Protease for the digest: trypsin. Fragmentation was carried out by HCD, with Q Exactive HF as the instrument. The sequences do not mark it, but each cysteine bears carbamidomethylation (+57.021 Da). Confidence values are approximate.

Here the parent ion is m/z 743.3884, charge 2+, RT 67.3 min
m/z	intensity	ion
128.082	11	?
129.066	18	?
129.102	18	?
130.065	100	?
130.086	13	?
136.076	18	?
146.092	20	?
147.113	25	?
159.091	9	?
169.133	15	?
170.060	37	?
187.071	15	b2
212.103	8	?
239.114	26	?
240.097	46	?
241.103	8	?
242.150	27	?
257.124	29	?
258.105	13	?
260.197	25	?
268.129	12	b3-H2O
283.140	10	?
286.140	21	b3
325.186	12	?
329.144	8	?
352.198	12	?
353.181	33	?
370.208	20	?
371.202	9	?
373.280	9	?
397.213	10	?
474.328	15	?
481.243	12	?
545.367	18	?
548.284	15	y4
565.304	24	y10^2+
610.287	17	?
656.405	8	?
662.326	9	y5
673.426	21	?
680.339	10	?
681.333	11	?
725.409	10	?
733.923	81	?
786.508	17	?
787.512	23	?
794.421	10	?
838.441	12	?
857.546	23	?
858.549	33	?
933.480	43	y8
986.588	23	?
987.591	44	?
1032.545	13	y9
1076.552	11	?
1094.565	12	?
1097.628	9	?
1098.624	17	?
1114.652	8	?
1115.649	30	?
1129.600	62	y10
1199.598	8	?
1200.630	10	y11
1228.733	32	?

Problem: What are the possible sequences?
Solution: EGVAPVGTLNPFER
Reliability: 0.99
Likely also present: QQLQEAIQATILK/2 at m/z 742.43, with 147.113 = y1; 257.124 = b2; 260.197 = y2; 370.208 = b3; 373.280 = y3; 474.328 = y4; 545.367 = y5; 673.426 = y6; 786.508 = y7; 857.546 = y8; 986.588 = y9; 1114.652 = y10